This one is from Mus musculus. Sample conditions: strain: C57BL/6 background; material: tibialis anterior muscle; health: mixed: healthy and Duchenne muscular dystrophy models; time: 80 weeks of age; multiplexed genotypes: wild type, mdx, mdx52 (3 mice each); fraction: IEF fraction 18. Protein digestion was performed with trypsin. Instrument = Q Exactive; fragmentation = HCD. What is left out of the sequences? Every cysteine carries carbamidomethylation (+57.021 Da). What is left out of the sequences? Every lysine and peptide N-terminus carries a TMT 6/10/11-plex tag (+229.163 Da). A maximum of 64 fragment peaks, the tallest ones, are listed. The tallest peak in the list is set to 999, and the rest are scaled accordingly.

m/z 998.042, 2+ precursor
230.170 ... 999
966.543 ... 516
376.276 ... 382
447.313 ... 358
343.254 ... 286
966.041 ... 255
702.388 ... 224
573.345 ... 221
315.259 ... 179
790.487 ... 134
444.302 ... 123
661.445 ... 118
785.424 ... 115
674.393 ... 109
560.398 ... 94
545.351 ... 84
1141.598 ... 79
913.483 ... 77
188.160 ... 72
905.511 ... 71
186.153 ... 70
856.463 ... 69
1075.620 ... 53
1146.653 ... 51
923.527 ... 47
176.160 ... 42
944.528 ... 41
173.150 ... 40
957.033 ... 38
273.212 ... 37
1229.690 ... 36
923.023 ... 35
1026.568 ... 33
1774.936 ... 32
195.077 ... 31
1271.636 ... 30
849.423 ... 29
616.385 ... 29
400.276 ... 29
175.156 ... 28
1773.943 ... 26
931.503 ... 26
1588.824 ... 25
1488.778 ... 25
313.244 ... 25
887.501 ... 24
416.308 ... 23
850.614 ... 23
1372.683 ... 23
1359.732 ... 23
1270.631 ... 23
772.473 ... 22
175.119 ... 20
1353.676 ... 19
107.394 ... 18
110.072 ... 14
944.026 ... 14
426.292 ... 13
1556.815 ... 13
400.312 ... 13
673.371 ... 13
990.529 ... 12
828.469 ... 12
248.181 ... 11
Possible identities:
1) LTEEM[Oxidation]AGLDETIAK [almost certain, 99%]
Modified residues: oxidation on M5; Calculated mass: 1994.0648 Da; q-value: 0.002; Neutral mass: 1994.069 Da; Cleavage: one end was not made by the enzyme; Stretches of unproven order: G7-L8
Assignments: 230.17: tag ion, 315.26: a1, 343.25: b1, 376.28: y1, 416.31: a2, 426.29: b2-H2O, 444.30: b2, 447.31: y2, 545.35: a3, 560.40: y3, 573.35: b3, 661.45: y4, 674.39: a4, 702.39: b4, 772.47: y5-H2O, 785.42: b5-CH4SO, 790.49: y5, 849.42: b5, 856.46: b6-CH4SO, 887.50: y6-H2O, 905.51: y6, 913.48: b7-CH4SO, 966.04: p-CH4SO²⁺, 966.54: p-CH4SO²⁺ isotope, 1026.57: b8-CH4SO, 1075.62: y8, 1141.60: b9-CH4SO, 1146.65: y9, 1229.69: y10-CH4SO, 1270.63: b10-CH4SO, 1271.64: b10-CH4SO isotope, 1588.82: y13-CH4SO